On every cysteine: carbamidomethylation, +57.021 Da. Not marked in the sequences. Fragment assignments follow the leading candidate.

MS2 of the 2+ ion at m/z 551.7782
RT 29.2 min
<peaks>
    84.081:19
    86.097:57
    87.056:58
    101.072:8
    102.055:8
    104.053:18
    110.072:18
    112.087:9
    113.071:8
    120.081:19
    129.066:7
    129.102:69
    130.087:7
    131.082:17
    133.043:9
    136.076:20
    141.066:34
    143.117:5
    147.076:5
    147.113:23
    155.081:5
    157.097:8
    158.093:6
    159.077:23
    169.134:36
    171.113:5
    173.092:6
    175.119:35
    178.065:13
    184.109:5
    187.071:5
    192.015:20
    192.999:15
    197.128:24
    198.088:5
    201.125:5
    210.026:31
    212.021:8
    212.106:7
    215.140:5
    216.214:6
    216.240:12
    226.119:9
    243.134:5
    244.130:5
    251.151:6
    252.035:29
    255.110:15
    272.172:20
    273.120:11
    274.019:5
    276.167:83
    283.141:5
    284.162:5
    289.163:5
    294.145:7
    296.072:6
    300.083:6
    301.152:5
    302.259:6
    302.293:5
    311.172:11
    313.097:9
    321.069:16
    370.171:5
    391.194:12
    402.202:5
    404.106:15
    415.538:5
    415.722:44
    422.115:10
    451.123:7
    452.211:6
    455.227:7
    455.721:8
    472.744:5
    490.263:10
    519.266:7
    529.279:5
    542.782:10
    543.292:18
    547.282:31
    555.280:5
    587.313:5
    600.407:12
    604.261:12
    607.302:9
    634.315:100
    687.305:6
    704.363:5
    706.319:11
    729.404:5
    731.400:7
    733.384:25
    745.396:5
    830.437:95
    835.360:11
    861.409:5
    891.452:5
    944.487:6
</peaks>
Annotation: 87.06 (immonium N); 112.09 (immonium R-NH3); 131.08 (a2); 141.07 (b2-H2O); 158.09 (y1-NH3); 159.08 (b2); 175.12 (y1); 226.12 (internal VSG-H2O); 244.13 (internal VSG); 255.11 (b3-H2O); 273.12 (b3); 276.17 (y2); 284.16 (internal PVS); 311.17 (internal NPV); 370.17 (b4); 391.19 (y3); 415.72 (y8^2); 452.21 (b5-NH3); 472.74 (y9^2); 490.26 (y4); 529.28 (y5-H2O); 547.28 (y5); 555.28 (internal PVSGVD); 634.32 (y6); 733.38 (y7); 830.44 (y8); 944.49 (y9)
Potential peptides:
#1 GTNPVSGVDTR | 99%
PTMs: none
Formula: C44H75N15O18
Mass error: +0.4 ppm
Backbone bonds with an ion: 9 of 10
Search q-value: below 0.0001
Protein: Thylakoid lumenal 15 kDa protein, chloroplast (p15) (Esi_0085_0095, D7G7U8)
Species: Ectocarpus siliculosus
Neutral mass: 1101.542 Da
Stretches of unproven order: G1-T2

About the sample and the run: The sample was obtained from Ectocarpus siliculosus. Recorded for this sample: strain: Ec32; material: histones from isolated nuclei; extract: acid-extracted histones, SDS-PAGE gel band, protease digest. Digested with trypsin. Acquisition: HCD on Q Exactive HF-X.